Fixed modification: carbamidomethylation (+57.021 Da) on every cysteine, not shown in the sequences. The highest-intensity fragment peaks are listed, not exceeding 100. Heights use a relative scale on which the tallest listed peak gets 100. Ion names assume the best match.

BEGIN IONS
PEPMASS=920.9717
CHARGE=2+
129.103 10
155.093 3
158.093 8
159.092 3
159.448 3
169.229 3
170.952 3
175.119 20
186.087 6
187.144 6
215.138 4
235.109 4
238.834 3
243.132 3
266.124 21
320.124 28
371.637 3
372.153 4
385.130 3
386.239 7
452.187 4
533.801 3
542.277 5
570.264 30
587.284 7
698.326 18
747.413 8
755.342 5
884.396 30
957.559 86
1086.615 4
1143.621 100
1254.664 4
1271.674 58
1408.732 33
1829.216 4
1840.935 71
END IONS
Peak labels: 175.119 y1+; 747.413 y7+; 957.559 y9+; 1086.615 y10+; 1143.621 y11+; 1271.674 y12+; 1408.732 y13+; 320.124 b3+; 570.264 b5+; 698.326 b6+; 755.342 b7+; 884.396 b8+; 158.093 y1-NH3+; 1254.664 y12-NH3+; 235.109 a2+; 1840.935 prec+; 186.087 int QG; 187.144 int TL-CO; 215.138 int TL; 266.124 int HQ; 452.187 int HQGE
Putative IDs:
  DFGIHQGEPIGAMVTLR (prob. 99%)
Elemental formula: C81H129N23O24S | Monoisotopic mass: 1839.9302 Da | Precursor mass error: -0.7 ppm | Matched intensity: 89% | Bond coverage: 8 of 16 | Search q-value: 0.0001 | Protein: Large ribosomal subunit protein uL5 (rpl5p, A0A060HM94) | Protein positions: 52-68 | Protein's organism: Nitrososphaera viennensis

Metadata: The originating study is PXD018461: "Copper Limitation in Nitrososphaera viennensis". Taxon: Nitrososphaera viennensis EN76. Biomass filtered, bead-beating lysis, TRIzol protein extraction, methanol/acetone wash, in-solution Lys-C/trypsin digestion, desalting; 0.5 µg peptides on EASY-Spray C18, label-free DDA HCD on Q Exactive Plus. Sample details: strain: EN76; material: cells; treatment: copper limitation (TETA chelator); time: 13 days; extract: TRIzol protein extract. Peptides were produced with trypsin as the protease. MS used: Q Exactive Plus. Multiply charged fragments may be listed at their singly charged m/z, since the data were charge-deconvoluted.